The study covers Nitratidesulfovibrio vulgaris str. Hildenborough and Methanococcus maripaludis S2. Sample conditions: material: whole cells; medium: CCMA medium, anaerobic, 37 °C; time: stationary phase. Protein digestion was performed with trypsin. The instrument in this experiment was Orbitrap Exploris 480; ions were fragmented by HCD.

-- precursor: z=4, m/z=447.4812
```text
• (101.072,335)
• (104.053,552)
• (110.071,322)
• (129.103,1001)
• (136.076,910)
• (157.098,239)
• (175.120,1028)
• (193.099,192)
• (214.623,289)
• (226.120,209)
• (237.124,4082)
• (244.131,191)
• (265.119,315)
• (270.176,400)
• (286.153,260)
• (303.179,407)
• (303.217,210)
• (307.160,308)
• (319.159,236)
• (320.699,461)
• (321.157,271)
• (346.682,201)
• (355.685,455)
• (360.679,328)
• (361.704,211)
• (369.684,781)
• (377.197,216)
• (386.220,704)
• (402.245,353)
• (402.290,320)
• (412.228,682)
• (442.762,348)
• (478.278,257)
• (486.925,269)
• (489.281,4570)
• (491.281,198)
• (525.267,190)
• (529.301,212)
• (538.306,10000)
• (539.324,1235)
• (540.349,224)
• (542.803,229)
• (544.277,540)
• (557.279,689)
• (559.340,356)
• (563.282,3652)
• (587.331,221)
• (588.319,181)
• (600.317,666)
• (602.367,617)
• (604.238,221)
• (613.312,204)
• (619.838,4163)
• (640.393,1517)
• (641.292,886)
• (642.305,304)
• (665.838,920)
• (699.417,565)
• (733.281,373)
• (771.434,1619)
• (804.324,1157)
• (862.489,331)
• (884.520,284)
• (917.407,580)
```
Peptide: VGGDKMDEAIMTHVKR
Confidence in the match: very high, 99%
Modified residues: none
Elemental formula: C74H127N23O24S2
Calculated monoisotopic mass: 1785.8866 Da
Precursor mass error: +5.1 ppm
Cleavages seen: 14 of 15
Measured neutral mass: 1785.896 Da
Fragment annotation:
104.053  immonium M
110.071  immonium H
129.103  a2
157.098  b2
175.120  y1
270.176  y4++
303.217  y2
320.699  y5++
386.220  y6++
442.762  y7++
478.278  y8++
486.925  y12+++
525.267  y13+++
542.803  y9++
544.277  y14+++
563.282  y15+++
600.317  y10++
640.393  y5
665.838  y11++
771.434  y6
884.520  y7
Probably co-isolated: TYGRYPISVQR (3+, m/z 447.25): b2 265.119, y2 303.179, y3 402.245, y4 489.281, y5 602.367, y6 699.417